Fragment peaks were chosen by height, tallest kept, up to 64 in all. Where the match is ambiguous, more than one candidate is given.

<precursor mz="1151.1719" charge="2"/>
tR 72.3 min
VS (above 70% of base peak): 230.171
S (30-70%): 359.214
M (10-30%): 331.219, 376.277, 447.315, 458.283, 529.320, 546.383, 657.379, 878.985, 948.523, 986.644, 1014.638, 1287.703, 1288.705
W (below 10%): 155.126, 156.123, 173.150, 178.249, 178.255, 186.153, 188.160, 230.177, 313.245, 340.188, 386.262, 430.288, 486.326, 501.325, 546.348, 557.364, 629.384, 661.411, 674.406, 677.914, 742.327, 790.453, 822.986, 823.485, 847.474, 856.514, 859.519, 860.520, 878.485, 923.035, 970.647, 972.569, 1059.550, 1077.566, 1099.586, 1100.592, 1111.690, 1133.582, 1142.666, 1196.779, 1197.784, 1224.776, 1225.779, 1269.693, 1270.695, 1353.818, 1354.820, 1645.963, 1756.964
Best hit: [TMT6plex]-EVAQK[TMT6plex]PIETGEDVAK[TMT6plex], probability 0.99
Modified residues: a TMT 6/10/11-plex tag on the N-terminus, a TMT 6/10/11-plex tag on K5 and a TMT 6/10/11-plex tag on K15; Chemical formula: C93[13C]12H176N21[15N]3O32; Explained intensity: 82%; Bonds covered: 14 of 14; Taxon: Desulfitobacterium hafniense; Measured neutral mass: 2300.329 Da; Order not shown by the fragments: none
Peaks accounted for: 230.171: whole tag; 331.219: a1; 340.188: internal-PIE; 359.214: b1; 376.277: y1; 430.288: a2; 447.315: y2; 458.283: b2; 486.326: internal-QK[TMT6plex]; 501.325: a3; 529.320: b3; 546.383: y3; 557.364: internal-AQK[TMT6plex]; 629.384: a4; 657.379: b4; 661.411: y4; 790.453: y5; 822.986: y11++; 823.485: y11++ M+1; 847.474: y6; 878.485: b12++; 948.523: y7; 986.644: a5; 1014.638: b5; 1059.550: y8-H2O; 1077.566: y8; 1111.690: b6; 1142.666: prec-NH3++; 1196.779: a7; 1197.784: a7 M+1; 1224.776: b7; 1225.779: b7 M+1; 1269.693: y10-H2O; 1270.695: y10-H2O M+1; 1287.703: y10; 1288.705: y10 M+1; 1353.818: b8; 1354.820: b8 M+1

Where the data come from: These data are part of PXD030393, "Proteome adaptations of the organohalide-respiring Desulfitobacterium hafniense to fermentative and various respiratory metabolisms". The biological source of the sample is Desulfitobacterium hafniense DCB-2. Proteolytic enzyme: trypsin. Instrument: Orbitrap Fusion Lumos, HCD.